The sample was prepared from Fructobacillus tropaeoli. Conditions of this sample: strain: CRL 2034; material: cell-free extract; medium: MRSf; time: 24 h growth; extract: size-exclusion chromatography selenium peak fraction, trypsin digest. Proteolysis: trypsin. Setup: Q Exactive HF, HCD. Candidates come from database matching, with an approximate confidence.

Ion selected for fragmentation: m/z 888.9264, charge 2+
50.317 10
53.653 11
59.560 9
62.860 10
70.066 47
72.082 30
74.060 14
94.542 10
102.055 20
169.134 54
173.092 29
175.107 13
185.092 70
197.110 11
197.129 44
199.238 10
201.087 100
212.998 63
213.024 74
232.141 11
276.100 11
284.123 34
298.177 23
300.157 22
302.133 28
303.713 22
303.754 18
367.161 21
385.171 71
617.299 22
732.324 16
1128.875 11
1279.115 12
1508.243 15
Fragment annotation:
y2 232.141
y5 617.299
y6 732.324
b2 201.087
b3 302.133
b3-H2O 284.123
b4-H2O 385.171
a2 173.092
int(PV-CO) 169.134
int(PV) 197.129
int(TPV) 298.177
int(TTP) 300.157
immonium P 70.066
immonium V 72.082
immonium T 74.060
immonium E 102.055
Best match: AETTPVTMTIDQEQGR (confidence 90%)
Modified residues: none
Elemental formula: C72H121N21O29S
Theoretical neutral mass: 1775.8360 Da
Intensity explained: 58%
Backbone bonds with an ion: 5 of 15
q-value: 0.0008